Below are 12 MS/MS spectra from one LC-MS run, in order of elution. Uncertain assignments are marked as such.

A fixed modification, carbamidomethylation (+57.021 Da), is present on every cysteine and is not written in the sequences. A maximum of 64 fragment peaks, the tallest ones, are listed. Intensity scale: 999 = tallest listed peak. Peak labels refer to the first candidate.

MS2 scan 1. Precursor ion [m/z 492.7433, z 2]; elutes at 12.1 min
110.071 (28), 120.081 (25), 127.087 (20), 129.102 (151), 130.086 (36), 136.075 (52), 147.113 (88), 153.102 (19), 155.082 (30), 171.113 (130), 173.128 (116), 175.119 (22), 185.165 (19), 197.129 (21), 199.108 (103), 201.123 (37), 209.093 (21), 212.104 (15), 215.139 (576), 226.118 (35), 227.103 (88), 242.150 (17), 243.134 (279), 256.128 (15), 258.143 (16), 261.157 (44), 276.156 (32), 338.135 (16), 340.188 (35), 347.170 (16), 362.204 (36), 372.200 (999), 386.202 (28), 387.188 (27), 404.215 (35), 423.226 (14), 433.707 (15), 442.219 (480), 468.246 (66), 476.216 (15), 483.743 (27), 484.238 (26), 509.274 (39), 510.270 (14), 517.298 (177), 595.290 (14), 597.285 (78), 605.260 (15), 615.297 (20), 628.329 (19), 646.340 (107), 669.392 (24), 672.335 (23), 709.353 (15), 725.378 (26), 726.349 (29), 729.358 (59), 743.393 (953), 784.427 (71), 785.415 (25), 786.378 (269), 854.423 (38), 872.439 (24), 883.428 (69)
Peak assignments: [(147.113, "y1 +K"), (261.157, "y2 +N"), (362.204, "y3 +T"), (509.274, "y4 +F"), (672.335, "y5 +Y"), (729.358, "y6 +G"), (786.378, "y7 +G"), (883.428, "y8 +P"), (442.219, "y8++"), (199.108, "b2 +TP"), (256.128, "b3 +G"), (476.216, "b5 +GY"), (129.102, "y1-H2O"), (130.086, "y1-NH3"), (433.707, "y8-NH3++"), (171.113, "a2"), (483.743, "precursor-H2O++"), (212.104, "int. PGG"), (120.081, "immonium F"), (136.075, "immonium Y")]
Best candidate: TPGGYFTNK
Assignment confidence: 0.99

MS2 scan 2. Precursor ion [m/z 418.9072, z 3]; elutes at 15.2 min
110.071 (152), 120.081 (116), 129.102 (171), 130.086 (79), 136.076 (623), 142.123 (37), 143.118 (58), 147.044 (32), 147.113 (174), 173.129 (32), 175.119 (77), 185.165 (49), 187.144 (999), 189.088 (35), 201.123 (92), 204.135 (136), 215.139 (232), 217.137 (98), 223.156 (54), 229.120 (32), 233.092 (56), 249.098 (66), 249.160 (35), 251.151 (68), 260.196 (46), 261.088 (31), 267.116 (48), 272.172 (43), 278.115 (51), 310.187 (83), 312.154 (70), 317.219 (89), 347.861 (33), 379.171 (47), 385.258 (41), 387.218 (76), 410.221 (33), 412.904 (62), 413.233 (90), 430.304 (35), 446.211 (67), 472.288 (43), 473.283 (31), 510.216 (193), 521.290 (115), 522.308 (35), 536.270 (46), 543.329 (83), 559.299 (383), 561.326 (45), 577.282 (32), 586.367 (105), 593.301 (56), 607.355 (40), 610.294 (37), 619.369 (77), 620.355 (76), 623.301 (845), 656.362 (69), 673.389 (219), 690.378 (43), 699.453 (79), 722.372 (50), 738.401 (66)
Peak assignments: [(175.119, "y1 +R"), (272.172, "y2 +P"), (385.258, "y3 +I"), (522.308, "y4 +H"), (619.369, "y5 +P"), (310.187, "y5++"), (249.098, "b2-NH3"), (412.904, "precursor-H2O+++"), (413.233, "precursor-NH3+++"), (110.071, "immonium H")]
Best candidate: QHVASLPHIPR
Assignment confidence: 0.70
Competing matches: YFLRTGQQLK with an M+1 precursor (0.05)
The evidence is split between these peptides.

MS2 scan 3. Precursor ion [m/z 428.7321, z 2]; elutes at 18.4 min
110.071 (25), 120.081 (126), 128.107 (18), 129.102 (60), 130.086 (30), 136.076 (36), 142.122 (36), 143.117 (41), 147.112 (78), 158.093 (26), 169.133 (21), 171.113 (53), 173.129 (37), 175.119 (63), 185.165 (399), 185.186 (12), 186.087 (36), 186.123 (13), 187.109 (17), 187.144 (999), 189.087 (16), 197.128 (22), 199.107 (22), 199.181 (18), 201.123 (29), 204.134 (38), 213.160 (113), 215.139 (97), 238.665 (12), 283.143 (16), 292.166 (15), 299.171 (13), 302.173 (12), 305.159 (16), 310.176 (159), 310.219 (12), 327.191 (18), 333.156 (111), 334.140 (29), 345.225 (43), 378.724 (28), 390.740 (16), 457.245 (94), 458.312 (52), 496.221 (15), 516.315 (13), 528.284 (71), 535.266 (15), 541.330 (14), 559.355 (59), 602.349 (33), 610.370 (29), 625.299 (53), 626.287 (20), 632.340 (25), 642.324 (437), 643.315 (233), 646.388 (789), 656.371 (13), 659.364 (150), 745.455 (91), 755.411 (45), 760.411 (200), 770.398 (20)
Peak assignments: [(147.112, "y1 +K"), (310.176, "y2 +Y"), (457.245, "y3 +F"), (528.284, "y4 +A"), (642.324, "y5 +N"), (755.411, "y6 +I"), (215.139, "b2 +TI"), (129.102, "y1-H2O"), (130.086, "y1-NH3"), (292.166, "y2-H2O"), (625.299, "y5-NH3"), (197.128, "b2-H2O"), (187.144, "a2"), (158.093, "int. NA-CO"), (186.087, "int. NA"), (299.171, "int. INA"), (333.156, "int. NAF"), (496.221, "int. NAFY"), (120.081, "immonium F"), (136.076, "immonium Y")]
Best candidate: TINAFYK
Assignment confidence: 0.99

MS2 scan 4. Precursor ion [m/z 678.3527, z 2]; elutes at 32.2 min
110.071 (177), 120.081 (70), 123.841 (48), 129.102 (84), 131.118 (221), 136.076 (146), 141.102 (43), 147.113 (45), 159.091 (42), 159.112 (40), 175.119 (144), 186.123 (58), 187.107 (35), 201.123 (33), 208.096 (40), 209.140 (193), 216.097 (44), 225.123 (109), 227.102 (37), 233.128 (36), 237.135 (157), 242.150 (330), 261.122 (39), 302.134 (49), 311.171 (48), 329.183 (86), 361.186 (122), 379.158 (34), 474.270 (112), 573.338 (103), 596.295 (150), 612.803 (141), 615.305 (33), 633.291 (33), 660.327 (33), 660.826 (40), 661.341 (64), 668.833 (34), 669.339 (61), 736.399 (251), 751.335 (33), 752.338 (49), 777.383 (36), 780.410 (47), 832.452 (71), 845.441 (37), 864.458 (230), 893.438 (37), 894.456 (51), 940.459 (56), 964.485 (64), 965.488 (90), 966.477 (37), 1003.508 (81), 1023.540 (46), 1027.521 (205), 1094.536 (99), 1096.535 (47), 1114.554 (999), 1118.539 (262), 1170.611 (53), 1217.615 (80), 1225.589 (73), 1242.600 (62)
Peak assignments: [(175.119, "y1 +R"), (361.186, "y3 +GE"), (474.270, "y4 +L"), (573.338, "y5 +V"), (736.399, "y6 +Y"), (864.458, "y7 +Q"), (1027.521, "y8 +Y"), (1114.554, "y9 +S"), (242.150, "b2 +IQ"), (329.183, "b3 +S"), (1096.535, "y9-H2O"), (1225.589, "y10-NH3"), (612.803, "y10-H2O++"), (225.123, "b2-NH3"), (311.171, "b3-H2O"), (216.097, "int. QS"), (136.076, "immonium Y")]
Best candidate: IQSYQYVLGER
Assignment confidence: 0.99

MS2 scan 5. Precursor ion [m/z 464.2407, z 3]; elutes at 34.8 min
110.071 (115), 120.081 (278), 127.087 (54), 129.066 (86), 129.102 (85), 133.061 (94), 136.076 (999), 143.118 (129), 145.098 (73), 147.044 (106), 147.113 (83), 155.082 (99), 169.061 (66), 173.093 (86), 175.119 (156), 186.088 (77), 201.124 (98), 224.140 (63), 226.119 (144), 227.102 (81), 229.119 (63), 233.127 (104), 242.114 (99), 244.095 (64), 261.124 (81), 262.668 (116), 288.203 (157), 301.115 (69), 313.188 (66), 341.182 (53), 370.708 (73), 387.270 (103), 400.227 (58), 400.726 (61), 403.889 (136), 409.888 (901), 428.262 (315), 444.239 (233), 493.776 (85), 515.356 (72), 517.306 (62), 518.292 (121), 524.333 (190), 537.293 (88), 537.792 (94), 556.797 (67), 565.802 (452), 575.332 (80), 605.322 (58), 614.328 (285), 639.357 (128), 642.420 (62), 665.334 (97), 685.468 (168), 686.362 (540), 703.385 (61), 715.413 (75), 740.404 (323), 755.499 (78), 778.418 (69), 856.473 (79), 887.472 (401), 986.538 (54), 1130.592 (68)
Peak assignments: [(175.119, "y1 +R"), (288.203, "y2 +L"), (387.270, "y3 +V"), (524.333, "y4 +H"), (262.668, "y4++"), (639.357, "y5 +D"), (740.404, "y6 +T"), (370.708, "y6++"), (887.472, "y7 +F"), (444.239, "y7++"), (986.538, "y8 +V"), (493.776, "y8++"), (537.293, "y9++ +S"), (1130.592, "y10 +G"), (565.802, "y10++"), (614.328, "y11++ +P"), (409.888, "y11+++"), (261.124, "b2 +YP"), (556.797, "y10-H2O++"), (605.322, "y11-H2O++"), (233.127, "a2"), (127.087, "int. PG-CO"), (155.082, "int. PG"), (242.114, "int. PGS"), (341.182, "int. PGSV"), (110.071, "immonium H"), (120.081, "immonium F"), (136.076, "immonium Y"), (537.792, "y9++ isotope")]
Best candidate: YPGSVFTDHVLR
Assignment confidence: 0.99

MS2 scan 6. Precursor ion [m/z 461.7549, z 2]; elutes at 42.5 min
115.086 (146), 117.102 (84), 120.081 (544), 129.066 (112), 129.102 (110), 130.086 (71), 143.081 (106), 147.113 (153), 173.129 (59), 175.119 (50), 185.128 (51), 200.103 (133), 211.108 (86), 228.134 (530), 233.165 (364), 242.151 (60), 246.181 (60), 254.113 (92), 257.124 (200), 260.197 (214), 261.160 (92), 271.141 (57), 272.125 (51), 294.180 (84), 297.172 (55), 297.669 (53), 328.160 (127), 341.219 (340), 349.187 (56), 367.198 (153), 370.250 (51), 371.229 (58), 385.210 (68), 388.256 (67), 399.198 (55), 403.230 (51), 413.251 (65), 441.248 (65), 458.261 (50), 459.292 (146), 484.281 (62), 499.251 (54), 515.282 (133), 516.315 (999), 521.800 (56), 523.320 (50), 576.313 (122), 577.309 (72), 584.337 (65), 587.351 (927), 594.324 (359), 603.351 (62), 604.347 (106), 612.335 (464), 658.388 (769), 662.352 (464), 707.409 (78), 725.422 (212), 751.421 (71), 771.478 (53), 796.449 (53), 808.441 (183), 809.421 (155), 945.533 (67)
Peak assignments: [(147.113, "y1 +K"), (246.181, "y2 +V"), (458.261, "y4 +PD"), (515.282, "y5 +G"), (662.352, "y6 +F"), (809.421, "y7 +F"), (261.160, "b2 +LF"), (129.102, "y1-H2O"), (130.086, "y1-NH3"), (233.165, "a2"), (120.081, "immonium F")]
Best candidate: LFFGPDVK
Assignment confidence: 0.99
Probably co-isolated: VQLPSSLAAGAQLK, charge 3, m/z 461.61; its peaks: b2 228.134, y2 260.197, b3 341.219, y3 388.256, y4 459.292, y5 516.315, y6 587.351, b6 612.335, y7 658.388, b7 725.422, y8 771.478, y10 945.533

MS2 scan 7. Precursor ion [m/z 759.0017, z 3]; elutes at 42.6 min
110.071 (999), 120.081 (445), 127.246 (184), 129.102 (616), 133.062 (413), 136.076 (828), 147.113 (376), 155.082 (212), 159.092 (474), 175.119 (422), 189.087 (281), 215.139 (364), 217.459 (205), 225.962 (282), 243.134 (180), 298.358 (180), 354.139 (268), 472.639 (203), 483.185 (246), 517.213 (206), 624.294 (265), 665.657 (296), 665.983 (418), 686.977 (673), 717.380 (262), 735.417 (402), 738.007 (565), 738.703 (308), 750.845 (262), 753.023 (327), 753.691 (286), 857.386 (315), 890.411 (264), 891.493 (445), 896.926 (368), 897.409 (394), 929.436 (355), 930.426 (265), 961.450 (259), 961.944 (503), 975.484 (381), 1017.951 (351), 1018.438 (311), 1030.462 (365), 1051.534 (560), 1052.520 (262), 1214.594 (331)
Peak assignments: [(175.119, "y1 +R"), (735.417, "y6"), (891.493, "y8 +GV"), (1051.534, "y9 +C"), (1214.594, "y10 +Y"), (896.926, "y14++"), (961.450, "y15++ +E"), (686.977, "y16+++ +H"), (354.139, "b3 +SEH"), (483.185, "b4 +E"), (929.436, "y15-CH4SO++"), (189.087, "a2"), (110.071, "immonium H"), (120.081, "immonium F"), (136.076, "immonium Y"), (961.944, "y15++ isotope")]
Best candidate: SEHEFM[Oxidation]FHYCGVYLNAVR
Assignment confidence: 0.90

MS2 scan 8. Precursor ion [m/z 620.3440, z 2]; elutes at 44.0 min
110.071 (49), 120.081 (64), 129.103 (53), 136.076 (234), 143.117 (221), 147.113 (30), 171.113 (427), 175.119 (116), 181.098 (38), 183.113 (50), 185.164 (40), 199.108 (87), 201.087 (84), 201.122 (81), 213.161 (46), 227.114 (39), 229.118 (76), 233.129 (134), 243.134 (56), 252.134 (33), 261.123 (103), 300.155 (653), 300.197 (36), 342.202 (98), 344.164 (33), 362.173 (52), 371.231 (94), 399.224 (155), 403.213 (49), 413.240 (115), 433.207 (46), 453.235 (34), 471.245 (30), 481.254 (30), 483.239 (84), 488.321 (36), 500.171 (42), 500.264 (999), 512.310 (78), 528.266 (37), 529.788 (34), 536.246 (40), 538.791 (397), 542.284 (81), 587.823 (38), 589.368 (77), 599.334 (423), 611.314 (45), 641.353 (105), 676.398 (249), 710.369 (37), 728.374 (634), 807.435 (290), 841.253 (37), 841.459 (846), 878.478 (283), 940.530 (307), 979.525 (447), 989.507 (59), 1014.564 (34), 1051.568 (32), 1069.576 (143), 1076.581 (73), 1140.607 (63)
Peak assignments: [(175.119, "y1 +R"), (403.213, "y3 +PM"), (500.264, "y4 +P"), (599.334, "y5 +V"), (728.374, "y6 +E"), (841.459, "y7 +L"), (940.530, "y8 +V"), (1069.576, "y9 +E"), (1140.607, "y10 +A"), (171.113, "b2 +VA"), (300.155, "b3 +E"), (399.224, "b4 +V"), (512.310, "b5 +L"), (641.353, "b6 +E"), (483.239, "y4-NH3"), (710.369, "y6-H2O"), (1051.568, "y9-H2O"), (143.117, "a2"), (371.231, "a4"), (185.164, "int. VL-CO"), (201.087, "int. AE"), (201.122, "int. EV-CO"), (213.161, "int. VL"), (229.118, "int. EV"), (243.134, "int. LE"), (342.202, "int. EVL"), (413.240, "int. AEVL"), (471.245, "int. EVLE")]
Best candidate: VAEVLEVPPMR
Assignment confidence: 0.99
Probably co-isolated: YPTAMSTLLSR, charge 2, m/z 620.32; its peaks: b2 261.123, b3 362.173, b4 433.207, y4 488.321, y5 589.368, y6 676.398, y7 807.435, y8 878.478, y9 979.525, y10 1076.581

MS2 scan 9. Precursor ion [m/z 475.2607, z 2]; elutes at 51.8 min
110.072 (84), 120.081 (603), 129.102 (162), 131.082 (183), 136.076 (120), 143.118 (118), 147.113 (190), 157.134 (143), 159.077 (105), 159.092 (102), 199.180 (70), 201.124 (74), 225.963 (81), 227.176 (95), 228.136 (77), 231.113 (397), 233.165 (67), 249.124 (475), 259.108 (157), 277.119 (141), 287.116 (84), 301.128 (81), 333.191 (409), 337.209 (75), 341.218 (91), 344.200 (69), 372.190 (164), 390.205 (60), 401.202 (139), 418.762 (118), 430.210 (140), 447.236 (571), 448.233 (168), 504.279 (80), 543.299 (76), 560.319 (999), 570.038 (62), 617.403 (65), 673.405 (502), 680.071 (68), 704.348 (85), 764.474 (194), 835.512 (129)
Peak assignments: [(147.113, "y1 +K"), (333.191, "y2 +W"), (447.236, "y3 +N"), (560.319, "y4 +L"), (673.405, "y5 +I"), (337.209, "y5++"), (277.119, "b2 +EF"), (390.205, "b3 +I"), (129.102, "y1-H2O"), (430.210, "y3-NH3"), (543.299, "y4-NH3"), (259.108, "b2-H2O"), (372.190, "b3-H2O"), (249.124, "a2"), (199.180, "int. IL-CO"), (227.176, "int. IL"), (228.136, "int. LN"), (301.128, "int. NW"), (341.218, "int. ILN"), (120.081, "immonium F"), (159.092, "immonium W")]
Best candidate: EFILNWK
Assignment confidence: 0.99

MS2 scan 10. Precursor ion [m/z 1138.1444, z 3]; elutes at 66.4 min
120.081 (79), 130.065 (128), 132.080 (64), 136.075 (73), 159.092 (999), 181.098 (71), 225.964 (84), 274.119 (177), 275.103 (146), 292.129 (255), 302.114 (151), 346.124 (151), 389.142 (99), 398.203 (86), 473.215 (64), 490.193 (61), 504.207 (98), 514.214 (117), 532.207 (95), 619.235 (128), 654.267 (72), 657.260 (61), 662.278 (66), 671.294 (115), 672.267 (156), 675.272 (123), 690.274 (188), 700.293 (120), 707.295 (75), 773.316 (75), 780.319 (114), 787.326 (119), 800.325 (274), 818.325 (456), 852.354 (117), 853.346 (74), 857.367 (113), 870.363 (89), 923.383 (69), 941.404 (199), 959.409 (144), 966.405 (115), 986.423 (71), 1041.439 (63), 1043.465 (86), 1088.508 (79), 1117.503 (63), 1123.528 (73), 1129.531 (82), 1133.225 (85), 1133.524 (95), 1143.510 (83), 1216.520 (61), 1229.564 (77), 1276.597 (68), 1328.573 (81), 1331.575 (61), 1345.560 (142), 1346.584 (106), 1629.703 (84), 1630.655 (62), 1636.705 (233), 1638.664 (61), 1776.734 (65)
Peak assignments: [(292.129, "y2 +WS"), (780.319, "y8"), (966.405, "y9 +W"), (1636.705, "y16"), (346.124, "b3 +TED"), (532.207, "b4 +W"), (619.235, "b5 +S"), (690.274, "b6 +A"), (818.325, "b7 +Q"), (986.423, "b9 +PA"), (1216.520, "b11 +TE"), (1776.734, "b16"), (274.119, "y2-H2O"), (389.142, "y3-H2O"), (672.267, "b6-H2O"), (800.325, "b7-H2O"), (504.207, "a4"), (662.278, "a6"), (302.114, "int. DW"), (398.203, "int. QPAT"), (473.215, "int. WSAQ"), (490.193, "int. DWST"), (514.214, "int. PATED"), (700.293, "int. PATEDW"), (159.092, "immonium W")]
Best candidate: TEDWSAQPATEDWSTAPTAQASDWGGATSDWS
Assignment confidence: 0.90

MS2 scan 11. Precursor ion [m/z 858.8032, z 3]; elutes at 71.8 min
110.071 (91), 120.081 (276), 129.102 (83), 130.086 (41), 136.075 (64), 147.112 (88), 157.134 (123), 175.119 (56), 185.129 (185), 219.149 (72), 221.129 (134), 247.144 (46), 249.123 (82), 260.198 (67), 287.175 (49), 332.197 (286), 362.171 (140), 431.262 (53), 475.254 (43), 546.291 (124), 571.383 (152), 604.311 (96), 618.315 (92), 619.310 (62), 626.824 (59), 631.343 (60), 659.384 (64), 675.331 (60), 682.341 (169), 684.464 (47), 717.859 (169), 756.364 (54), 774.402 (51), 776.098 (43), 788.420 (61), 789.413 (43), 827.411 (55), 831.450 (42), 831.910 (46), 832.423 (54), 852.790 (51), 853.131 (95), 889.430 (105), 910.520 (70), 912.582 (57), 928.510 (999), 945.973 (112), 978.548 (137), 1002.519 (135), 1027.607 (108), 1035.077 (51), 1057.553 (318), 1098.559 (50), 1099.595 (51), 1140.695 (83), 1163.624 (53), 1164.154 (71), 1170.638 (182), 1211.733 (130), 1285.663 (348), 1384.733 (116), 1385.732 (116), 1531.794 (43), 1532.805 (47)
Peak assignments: [(147.112, "y1 +K"), (260.198, "y2 +L"), (571.383, "y5 +PTL"), (684.464, "y6 +L"), (912.582, "y8 +DI"), (1027.607, "y9 +D"), (1140.695, "y10 +L"), (1211.733, "y11 +A"), (978.548, "y18++"), (1035.077, "y19++ +L"), (1163.624, "y21++ +EQ"), (776.098, "y21+++"), (249.123, "b2 +TF"), (619.310, "b5 +EQL"), (756.364, "b6 +H"), (827.411, "b7 +A"), (1098.559, "b10 +TIG"), (618.315, "b11++ +H"), (682.341, "b12++ +Q"), (717.859, "b13++ +A"), (774.402, "b14++ +L"), (831.910, "b15++ +D"), (889.430, "b16++ +D"), (945.973, "b17++ +I"), (1002.519, "b18++ +L"), (129.102, "y1-H2O"), (130.086, "y1-NH3"), (221.129, "a2"), (852.790, "precursor-H2O+++"), (853.131, "precursor-NH3+++"), (157.134, "int. AL-CO"), (185.129, "int. AL"), (110.071, "immonium H"), (120.081, "immonium F")]
Best candidate: TFEQLHATIGHQALDDILPTLLK
Assignment confidence: 0.99

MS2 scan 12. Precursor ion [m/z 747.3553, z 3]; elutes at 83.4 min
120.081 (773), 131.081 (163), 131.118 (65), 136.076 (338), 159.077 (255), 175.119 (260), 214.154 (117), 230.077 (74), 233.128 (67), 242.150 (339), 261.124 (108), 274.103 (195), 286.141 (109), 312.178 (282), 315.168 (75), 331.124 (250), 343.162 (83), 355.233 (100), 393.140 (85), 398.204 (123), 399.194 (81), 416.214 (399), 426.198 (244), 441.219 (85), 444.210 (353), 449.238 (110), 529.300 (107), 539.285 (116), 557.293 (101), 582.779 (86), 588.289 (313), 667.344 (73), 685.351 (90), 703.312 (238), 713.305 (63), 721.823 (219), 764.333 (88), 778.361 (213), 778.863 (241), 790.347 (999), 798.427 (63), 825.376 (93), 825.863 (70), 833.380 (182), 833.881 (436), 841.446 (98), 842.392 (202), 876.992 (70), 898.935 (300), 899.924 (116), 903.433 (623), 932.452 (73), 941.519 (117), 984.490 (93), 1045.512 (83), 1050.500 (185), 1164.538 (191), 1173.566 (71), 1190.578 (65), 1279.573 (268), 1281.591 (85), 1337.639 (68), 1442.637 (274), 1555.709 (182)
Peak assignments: [(175.119, "y1 +R"), (312.178, "y2 +H"), (441.219, "y3 +E"), (588.289, "y4 +F"), (703.312, "y5 +D"), (790.347, "y6 +S"), (903.433, "y7 +L"), (1050.500, "y8 +F"), (1164.538, "y9 +N"), (582.779, "y9++"), (1279.573, "y10 +D"), (1442.637, "y11 +Y"), (721.823, "y11++"), (1555.709, "y12 +L"), (778.361, "y12++"), (842.392, "y13++ +Q"), (898.935, "y14++ +I"), (159.077, "b2 +TG"), (274.103, "b3 +D"), (331.124, "b4 +G"), (444.210, "b5 +L"), (557.293, "b6 +I"), (685.351, "b7 +Q"), (798.427, "b8 +L"), (1190.578, "b11 +YDN"), (1337.639, "b12 +F"), (713.305, "y11-NH3++"), (833.380, "y13-H2O++"), (833.881, "y13-NH3++"), (426.198, "b5-H2O"), (539.285, "b6-H2O"), (667.344, "b7-H2O"), (131.081, "a2"), (416.214, "a5"), (529.300, "a6"), (214.154, "int. IQ-CO"), (230.077, "int. DN"), (242.150, "int. IQ"), (286.141, "int. DGL"), (343.162, "int. GDGL"), (355.233, "int. LIQ"), (393.140, "int. YDN"), (120.081, "immonium F"), (136.076, "immonium Y"), (778.863, "y12++ isotope")]
Best candidate: TGDGLIQLYDNFLSDFEHR
Assignment confidence: 0.90

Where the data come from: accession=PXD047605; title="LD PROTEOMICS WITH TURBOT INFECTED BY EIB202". Taxon: Scophthalmus maximus. Liver homogenised in sucrose buffer, lipid droplets purified by ultracentrifugation and washing, proteins extracted; 4D label-free LC-MS/MS on Q Exactive HF. Recorded for this sample: material: liver lipid droplets; time: 48 hours post-injection; treatment: PBS injection (control). Proteins were proteolysed with trypsin. MS2 spectra: HCD, acquired on Q Exactive HF.